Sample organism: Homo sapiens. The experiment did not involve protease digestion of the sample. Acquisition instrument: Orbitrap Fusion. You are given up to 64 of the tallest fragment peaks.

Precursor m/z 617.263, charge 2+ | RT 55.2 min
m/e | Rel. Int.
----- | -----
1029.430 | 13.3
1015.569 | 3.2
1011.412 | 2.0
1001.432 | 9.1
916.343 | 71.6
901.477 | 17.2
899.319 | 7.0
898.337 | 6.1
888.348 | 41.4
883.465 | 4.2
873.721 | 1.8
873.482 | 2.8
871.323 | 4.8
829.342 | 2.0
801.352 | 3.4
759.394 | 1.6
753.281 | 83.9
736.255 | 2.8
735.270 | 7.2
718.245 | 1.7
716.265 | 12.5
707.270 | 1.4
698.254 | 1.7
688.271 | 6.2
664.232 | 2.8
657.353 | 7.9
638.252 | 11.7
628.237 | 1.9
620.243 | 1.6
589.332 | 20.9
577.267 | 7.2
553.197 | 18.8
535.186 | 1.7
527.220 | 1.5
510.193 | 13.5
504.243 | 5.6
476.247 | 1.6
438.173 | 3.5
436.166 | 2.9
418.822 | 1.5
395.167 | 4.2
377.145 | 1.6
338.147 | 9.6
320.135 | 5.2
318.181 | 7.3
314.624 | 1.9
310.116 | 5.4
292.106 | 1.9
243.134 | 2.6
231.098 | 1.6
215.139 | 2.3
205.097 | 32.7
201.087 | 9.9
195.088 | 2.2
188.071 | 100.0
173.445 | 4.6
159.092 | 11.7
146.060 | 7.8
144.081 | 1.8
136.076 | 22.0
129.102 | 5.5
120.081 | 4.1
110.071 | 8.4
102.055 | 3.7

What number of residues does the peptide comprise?
10 residues in total.

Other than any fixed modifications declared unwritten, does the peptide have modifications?
No modification to report.

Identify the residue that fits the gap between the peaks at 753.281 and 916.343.
The residue mass of tyrosine (Y) is 163.063, which matches the gap of 163.062.

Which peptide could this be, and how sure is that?
1. AEHGDQDYIW - firm

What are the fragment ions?
mz,ion
102.06,Imm-E
110.07,Imm-H
136.08,Imm-Y
159.09,Imm-W
195.09,internal-HG
201.09,b2
205.10,y1
310.12,internal-HGD
318.18,y2
320.14,b3-H2O
338.15,b3
377.15,b7++
395.17,b4
438.17,internal-HGDQ
510.19,b5
620.24,b6-H2O
638.25,b6
735.27,b7-H2O
736.26,b7-NH3
753.28,b7
888.35,a8
898.34,b8-H2O
899.32,b8-NH3
916.34,b8
1001.43,a9
1011.41,b9-H2O
1029.43,b9